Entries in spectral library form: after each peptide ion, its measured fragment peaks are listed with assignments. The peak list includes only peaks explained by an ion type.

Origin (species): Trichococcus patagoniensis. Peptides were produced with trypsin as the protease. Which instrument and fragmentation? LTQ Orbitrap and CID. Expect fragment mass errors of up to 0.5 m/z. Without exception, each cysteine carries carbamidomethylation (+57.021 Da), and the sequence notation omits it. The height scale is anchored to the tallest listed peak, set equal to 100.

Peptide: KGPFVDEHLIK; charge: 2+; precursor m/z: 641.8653
577.9(100) y10^2
568.7(89) b10^2 or y10-H2O^2
512.1(83) b9^2 or b5-NH3
1023.3(58) b9
1154.3(54) y10
632.9(54) precursor-H2O^2
455.5(44) b8^2
773.2(40) b7
549.2(31) y9^2
754.2(26) y6
510.2(26) y4
910.2(25) b8
1000.2(20) y8
621.1(19) y5-H2O
853.2(19) y7
1097.4(14) y9
373.2(13) y3
774.4(10) b7 iso1
1155.2(6) y10 iso1
911.3(5) b8 iso1
893.2(5) b8-NH3
1005.3(3) b9-H2O
Confidence in the match: confident

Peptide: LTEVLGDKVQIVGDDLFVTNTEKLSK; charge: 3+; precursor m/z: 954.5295
920.2(100) y8
1153.4(84) y21^2
1019.3(83) y9
1314.9(60) b24^2
1166.3(58) y10
883.3(49) y24^3
1067.5(46) y19^2
1125.3(45) y20^2
833.5(44) y15^2
840.2(39) y23^3
1167.3(36) y10 iso1
1196.3(36) b11
1003.7(36) y18^2
819.2(35) y7
1358.1(34) b25^2
921.2(33) y8 iso1
1083.3(31) b10
791.7(31) b15^2
1566.7(29) y14
1209.8(27) y22^2
1279.4(24) y11
1295.5(23) b12
1259.6(23) y23^2
583.8(22) y10^2
728.3(21) b7
1467.4(16) b14
1582.5(16) b15
556.0(16) b5 or y15^3
755.1(16) y13^2
784.0(15) y14^2
1509.4(15) y13
1583.6(14) b15 iso1
604.1(14) y5
648.2(13) b12^2
1324.3(12) y24^2
598.7(12) b11^2
903.3(12) y8-NH3
902.3(12) y8-H2O
856.2(9) b8
Confidence in the match: confident

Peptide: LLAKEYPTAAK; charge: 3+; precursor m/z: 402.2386
489.7(100) y9^2
480.7(74) y9-H2O^2
546.3(22) y10^2
226.7(18) b2
487.3(16) y5
359.5(15) b6^2
718.1(10) b6
389.9(10) y4 or y7^2
198.9(10) a2
469.1(9) y5-H2O
244.2(5) y5^2
555.0(4) b5
529.6(4) b10^2
147.0(2) y1
458.8(2) b8^2
Confidence in the match: confident

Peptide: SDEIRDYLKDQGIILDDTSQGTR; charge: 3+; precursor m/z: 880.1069
992.2(100) y9 or b8
1105.4(38) y10
824.1(27) y15^2 or b14^2
938.3(25) b16^2
764.3(25) y7
813.1(23) y21^3
995.3(20) b17^2
769.8(17) y20^3
649.3(17) y6
1106.3(17) y10 iso1
962.3(14) y17^2
1235.2(12) b10
1275.5(12) y12
1120.5(8) b9
767.3(8) b13^2
1232.5(7) b22^2
650.2(5) y6 iso1
1276.6(4) y12 iso1
1121.4(4) b9 iso1
333.0(3) y3
765.2(3) y7 iso1
Confidence in the match: confident

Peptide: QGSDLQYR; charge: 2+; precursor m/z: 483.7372
474.8(100) precursor-H2O^2
466.3(18) y3
338.2(14) y2
371.0(9) b4-NH3
775.1(2) b7-NH3
Confidence in the match: confident